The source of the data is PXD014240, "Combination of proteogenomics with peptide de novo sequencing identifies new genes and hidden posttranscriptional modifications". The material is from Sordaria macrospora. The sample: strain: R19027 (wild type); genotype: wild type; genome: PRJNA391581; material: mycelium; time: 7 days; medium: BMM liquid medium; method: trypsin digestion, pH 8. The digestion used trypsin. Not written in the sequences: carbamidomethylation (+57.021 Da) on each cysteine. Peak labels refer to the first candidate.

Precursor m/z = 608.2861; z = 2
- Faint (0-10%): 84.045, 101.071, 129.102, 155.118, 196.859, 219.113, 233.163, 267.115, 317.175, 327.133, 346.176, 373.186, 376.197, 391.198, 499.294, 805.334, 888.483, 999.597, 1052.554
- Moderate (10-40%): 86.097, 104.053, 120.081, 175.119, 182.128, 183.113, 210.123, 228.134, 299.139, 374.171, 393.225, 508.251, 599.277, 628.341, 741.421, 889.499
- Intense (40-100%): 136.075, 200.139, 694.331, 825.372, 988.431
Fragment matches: 175.119 = y(1) +R, 393.225 = y(3) +FA, 508.251 = y(4) +D, 694.331 = y(5) +W, 825.372 = y(6) +M, 988.431 = y(7) +Y, 228.134 = b(2) +QV, 391.198 = b(3) +Y, 376.197 = y(3)-NH3, 210.123 = b(2)-H2O, 373.186 = b(3)-H2O, 374.171 = b(3)-NH3, 805.334 = b(6)-H2O, 101.071 = a(1), 200.139 = a(2), 599.277 = parent-H2O²⁺, 219.113 = int(FA), 84.045 = immonium Q-NH3, 104.053 = immonium M, 120.081 = immonium F, 136.075 = immonium Y
Leading candidate: QVYMWDFAR - firm
Modified residues: none
Theoretical neutral mass: 1214.5543 Da
Explained intensity: 67%
Backbone bonds with an ion: 6 of 8
Protein match: glutamate--tRNA ligase (SMACR_05130, A0A8S8ZMM9)
Protein's organism: Sordaria macrospora